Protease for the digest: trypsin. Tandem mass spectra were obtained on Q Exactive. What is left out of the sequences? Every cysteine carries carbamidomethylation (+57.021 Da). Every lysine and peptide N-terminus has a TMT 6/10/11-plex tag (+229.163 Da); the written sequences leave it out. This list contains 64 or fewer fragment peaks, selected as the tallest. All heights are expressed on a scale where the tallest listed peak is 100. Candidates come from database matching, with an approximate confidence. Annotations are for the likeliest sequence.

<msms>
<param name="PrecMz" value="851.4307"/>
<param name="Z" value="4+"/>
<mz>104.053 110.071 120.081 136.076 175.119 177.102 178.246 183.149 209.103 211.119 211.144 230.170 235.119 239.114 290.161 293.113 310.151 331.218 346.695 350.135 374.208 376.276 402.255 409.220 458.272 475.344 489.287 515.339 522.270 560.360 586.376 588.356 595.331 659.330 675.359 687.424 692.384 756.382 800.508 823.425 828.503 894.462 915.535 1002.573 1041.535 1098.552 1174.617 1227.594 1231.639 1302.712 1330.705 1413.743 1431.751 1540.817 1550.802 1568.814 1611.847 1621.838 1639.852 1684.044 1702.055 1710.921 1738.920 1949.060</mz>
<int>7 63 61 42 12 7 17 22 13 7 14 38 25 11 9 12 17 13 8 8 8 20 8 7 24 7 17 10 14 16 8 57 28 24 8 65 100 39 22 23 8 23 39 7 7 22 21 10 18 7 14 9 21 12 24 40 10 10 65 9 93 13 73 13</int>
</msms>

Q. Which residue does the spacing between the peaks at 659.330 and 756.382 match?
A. Subtraction gives 97.052, which matches the residue mass of proline (P) (97.053).

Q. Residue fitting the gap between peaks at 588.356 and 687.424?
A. The step is 99.068; valine (V) has residue mass 99.068 and matches it.

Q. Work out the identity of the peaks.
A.
m/z 104.05: imm(M)
m/z 110.07: imm(H)
m/z 120.08: imm(F)
m/z 136.08: imm(Y)
m/z 175.12: y1
m/z 183.15: int PI-CO
m/z 209.10: int HA
m/z 211.12: int TH-CO
m/z 211.14: int PI
m/z 230.17: cleaved tag
m/z 235.12: int PH
m/z 239.11: int TH
m/z 293.11: int YE
m/z 310.15: int THA
m/z 331.22: b1
m/z 350.14: int YEG
m/z 374.21: int PIY
m/z 409.22: int VTHA
m/z 458.27: y4-CH4SO
m/z 489.29: b3
m/z 522.27: y4
m/z 560.36: a4
m/z 588.36: b4
m/z 595.33: y5-CH4SO
m/z 659.33: y5
m/z 687.42: b5
m/z 692.38: y6-CH4SO
m/z 756.38: y6
m/z 800.51: b6
m/z 823.43: y7-CH4SO
m/z 894.46: y8-CH4SO
m/z 915.54: b7
m/z 1002.57: b8
m/z 1041.54: y9-CH4SO
m/z 1098.55: y10-CH4SO
m/z 1174.62: b10
m/z 1227.59: y11-CH4SO
m/z 1231.64: b11
m/z 1302.71: a12
m/z 1330.71: b12
m/z 1413.74: b13-H2O
m/z 1431.75: b13
m/z 1540.82: a14
m/z 1550.80: b14-H2O
m/z 1568.81: b14
m/z 1611.85: a15
m/z 1621.84: b15-H2O
m/z 1639.85: b15
m/z 1710.92: a16
m/z 1738.92: b16
m/z 1949.06: b18

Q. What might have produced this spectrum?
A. TTGVVLDSGDGVTHAVPIYEGFAMPHSIM(+15.99)R
Match confidence: 99%

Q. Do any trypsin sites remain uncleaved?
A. There are none.